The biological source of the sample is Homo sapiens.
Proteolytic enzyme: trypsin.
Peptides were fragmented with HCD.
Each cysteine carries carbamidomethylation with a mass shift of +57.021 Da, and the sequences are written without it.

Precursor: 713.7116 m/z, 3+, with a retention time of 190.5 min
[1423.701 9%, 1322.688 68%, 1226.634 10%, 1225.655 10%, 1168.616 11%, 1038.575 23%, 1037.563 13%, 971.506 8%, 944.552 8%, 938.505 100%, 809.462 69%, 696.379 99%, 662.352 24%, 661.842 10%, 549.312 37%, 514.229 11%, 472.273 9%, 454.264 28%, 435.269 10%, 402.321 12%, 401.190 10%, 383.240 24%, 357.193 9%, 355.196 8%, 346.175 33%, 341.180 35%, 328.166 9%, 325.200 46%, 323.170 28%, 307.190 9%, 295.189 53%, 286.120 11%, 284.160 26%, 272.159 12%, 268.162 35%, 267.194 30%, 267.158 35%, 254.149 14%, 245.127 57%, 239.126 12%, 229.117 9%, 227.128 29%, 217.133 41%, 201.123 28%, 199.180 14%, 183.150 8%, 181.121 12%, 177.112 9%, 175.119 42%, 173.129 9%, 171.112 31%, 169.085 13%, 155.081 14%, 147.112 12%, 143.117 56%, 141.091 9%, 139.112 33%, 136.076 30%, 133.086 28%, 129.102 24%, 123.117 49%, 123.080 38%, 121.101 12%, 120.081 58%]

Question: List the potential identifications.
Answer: AVTSLPFTPGMVELFNFIR
ID confidence: 99%

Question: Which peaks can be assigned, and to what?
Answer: {"175.119": "y1", "435.269": "y3", "549.312": "y4", "696.379": "y5", "809.462": "y6", "938.505": "y7", "1037.563": "y8", "1168.616": "y9", "1322.688": "y11", "661.842": "y11^2", "171.112": "b2", "272.159": "b3", "472.273": "b5", "971.506": "b10", "254.149": "b3-H2O", "341.180": "b4-H2O", "454.264": "b5-H2O", "143.117": "a2", "155.081": "PG internal", "173.129": "VT-CO internal", "201.123": "VT internal", "217.133": "PF-CO internal", "229.117": "VE internal", "245.127": "PF internal", "286.120": "PGM internal", "328.166": "PFT-H2O internal", "346.175": "PFT internal", "514.229": "PGMVE internal", "120.081": "imm. F"}

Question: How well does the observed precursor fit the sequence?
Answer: The computed m/z is 713.7151; the error is therefore -4.9 ppm.

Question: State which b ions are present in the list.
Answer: b2, b3, b5 and b10.

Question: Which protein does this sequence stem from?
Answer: Pyridoxal phosphate phosphatase PHOSPHO2 (PHOSPHO2, Q8TCD6), residues 68 to 86.